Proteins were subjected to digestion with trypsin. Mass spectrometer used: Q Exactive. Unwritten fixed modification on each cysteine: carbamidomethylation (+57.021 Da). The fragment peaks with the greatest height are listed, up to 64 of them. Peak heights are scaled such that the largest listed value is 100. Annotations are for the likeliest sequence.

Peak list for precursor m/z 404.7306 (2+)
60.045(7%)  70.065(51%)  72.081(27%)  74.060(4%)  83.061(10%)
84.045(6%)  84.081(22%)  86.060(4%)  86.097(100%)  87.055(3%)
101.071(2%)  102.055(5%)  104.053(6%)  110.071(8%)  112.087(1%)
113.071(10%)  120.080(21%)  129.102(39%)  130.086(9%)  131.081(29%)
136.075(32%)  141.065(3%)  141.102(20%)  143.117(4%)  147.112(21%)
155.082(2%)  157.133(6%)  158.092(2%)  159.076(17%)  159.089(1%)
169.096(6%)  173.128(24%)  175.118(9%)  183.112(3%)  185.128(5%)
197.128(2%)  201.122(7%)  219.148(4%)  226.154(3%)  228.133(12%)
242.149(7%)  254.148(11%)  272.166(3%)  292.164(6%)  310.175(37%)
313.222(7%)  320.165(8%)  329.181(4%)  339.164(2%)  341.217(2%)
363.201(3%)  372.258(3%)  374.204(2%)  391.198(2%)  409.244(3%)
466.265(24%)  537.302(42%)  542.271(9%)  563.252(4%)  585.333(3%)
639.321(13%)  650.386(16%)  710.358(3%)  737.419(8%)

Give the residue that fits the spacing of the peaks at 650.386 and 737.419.
Taking the difference yields 87.033, in agreement with serine (S), residue mass 87.032.

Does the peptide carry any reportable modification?
None.

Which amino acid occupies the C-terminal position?
Lysine, i.e. K.

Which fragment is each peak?
147.112 is y1, 310.175 is y2, 409.244 is y3, 466.265 is y4, 537.302 is y5, 650.386 is y6, 737.419 is y7, 159.076 is b2, 129.102 is y1-H2O, 130.086 is y1-NH3, 292.164 is y2-H2O, 141.065 is b2-H2O, 254.148 is b3-H2O, 131.081 is a2, 157.133 is int. LA-CO, 173.128 is int. SL-CO, 183.112 is int. SL-H2O, 185.128 is int. LA, 201.122 is int. SL, 228.133 is int. AGV, 242.149 is int. LAG, 329.181 is int. SLAG, 341.217 is int. LAGV, 391.198 is int. AGVY, 60.045 is Imm-S, 72.081 is Imm-V, 84.081 is Imm-K-NH3, 86.097 is Imm-L/I, 136.075 is Imm-Y

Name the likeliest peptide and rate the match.
ASLAGVYK [very high]

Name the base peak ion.
The ion Imm-L/I accounts for m/z 86.097: the immonium ion of leucine or isoleucine.